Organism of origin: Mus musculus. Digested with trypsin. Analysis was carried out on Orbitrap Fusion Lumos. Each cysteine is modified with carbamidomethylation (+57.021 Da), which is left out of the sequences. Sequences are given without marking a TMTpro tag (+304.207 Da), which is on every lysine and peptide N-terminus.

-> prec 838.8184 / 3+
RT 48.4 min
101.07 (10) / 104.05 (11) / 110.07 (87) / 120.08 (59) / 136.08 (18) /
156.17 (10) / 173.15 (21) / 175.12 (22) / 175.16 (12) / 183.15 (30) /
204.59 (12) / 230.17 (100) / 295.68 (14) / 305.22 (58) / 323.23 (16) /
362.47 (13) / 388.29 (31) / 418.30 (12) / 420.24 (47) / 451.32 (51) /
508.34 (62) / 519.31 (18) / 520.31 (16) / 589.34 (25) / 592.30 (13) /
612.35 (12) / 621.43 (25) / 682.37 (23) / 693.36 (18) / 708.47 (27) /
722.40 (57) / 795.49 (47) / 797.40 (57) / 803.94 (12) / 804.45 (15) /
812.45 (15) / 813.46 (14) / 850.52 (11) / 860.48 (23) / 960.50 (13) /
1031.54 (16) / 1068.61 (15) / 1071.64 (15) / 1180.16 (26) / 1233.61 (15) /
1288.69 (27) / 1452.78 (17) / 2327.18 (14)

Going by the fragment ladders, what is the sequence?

A precursor at m/z 838.8184 with charge 3+ means a neutral mass of 2513.433 Da.

Here is the y series, read from the C-terminus and starting from water plus a proton (19.018):
y1 451.32: +432.30 = K(+304.21)
y2 508.34: +57.02 = G
y3 621.43: +113.09 = L/I
y4 708.47: +87.04 = S
y5 795.49: +87.02 = S
y7 1071.64: +276.15 = a gap (could be L/I + Y, in either order)
Spacing between the final y ion and MH+: 1442.80 = an open gap

Starting from a proton (1.007), the b series reads from the N-terminus:
b1 420.24: +419.23 = D with the terminal +304.21
b2 519.31: +99.07 = V
b3 682.37: +163.06 = Y
b4 797.40: +115.03 = D

Across the two ladders, b 797.40 to the complement of y 1071.64: 646.41 = an open gap

What the steps support is DVYD[646.41 Da][276.15 Da]SSLGK; they leave the rest open. L stands for leucine or isoleucine, which have the same mass.

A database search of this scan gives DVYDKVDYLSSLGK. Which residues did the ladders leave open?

The gap of 646.41 is K[TMTpro]VD, calculated 646.397.
The gap of 276.15 is YL, calculated 276.147.
Total: 2513.420 Da calculated, 2513.433 Da from the precursor.

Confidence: confident
Assigned peaks: 508.34 (y2+), 305.22 (whole tag), 797.40 (b4+), 722.40 (b7++), 451.32 (y1+), 420.24 (b1+), 795.49 (y5+), 708.47 (y4+), 621.43 (y3+), 860.48 (b9++), 682.37 (b3+), 519.31 (b2+), 136.08 (immonium Y), 1071.64 (y7+), 803.94 (b8++), 850.52 (y10-H2O++)